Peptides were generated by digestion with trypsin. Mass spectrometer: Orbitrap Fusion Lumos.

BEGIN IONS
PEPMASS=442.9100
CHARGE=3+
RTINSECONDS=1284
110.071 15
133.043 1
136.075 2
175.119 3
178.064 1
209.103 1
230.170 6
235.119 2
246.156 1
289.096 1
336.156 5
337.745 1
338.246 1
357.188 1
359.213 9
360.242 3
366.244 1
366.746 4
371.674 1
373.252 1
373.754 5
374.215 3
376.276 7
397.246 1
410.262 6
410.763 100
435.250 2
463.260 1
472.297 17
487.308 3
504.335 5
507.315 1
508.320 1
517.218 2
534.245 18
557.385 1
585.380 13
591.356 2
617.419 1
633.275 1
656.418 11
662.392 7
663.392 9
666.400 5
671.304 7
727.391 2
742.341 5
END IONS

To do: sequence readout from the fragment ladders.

With a charge of 3+, the precursor at m/z 442.9100 amounts to 1325.708 Da as a neutral molecule.

y ladder as read from the C-terminus, with water plus a proton (19.018) as the base:
y1 175.119: +156.101 = R
y2 246.156: +71.037 = A
y3 374.215: +128.059 = Q
y4 534.245: +160.030 = C(+57.02)
y5 671.304: +137.059 = H
y6 742.341: +71.037 = A
Gap between the last y ion and the whole peptide (MH+): 584.37 = a gap that this step does not resolve

We read the b series from the N-terminus, starting from a proton (1.007):
b1 359.213: +358.206 = E with the terminal +229.16
b2 472.297: +113.084 = L/I
b3 585.380: +113.083 = L/I
b4 656.418: +71.038 = A

Assigned peptide (+229.16)-ELIAHC(+57.02)QAR, theoretical mass 1325.708 Da. Caveat: nothing in these steps tells L from I.

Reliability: 99%
Peaks accounted for: 175.119: y1, 246.156: y2, 374.215: y3, 534.245: y4, 671.304: y5, 336.156: y5 2+, 742.341: y6, 371.674: y6 2+, 359.213: b1, 472.297: b2, 585.380: b3, 656.418: b4, 397.246: b5 2+, 357.188: y3-NH3, 517.218: y4-NH3, 557.385: a3, 110.071: imm(H), 133.043: imm(C(cam)), 230.170: intact tag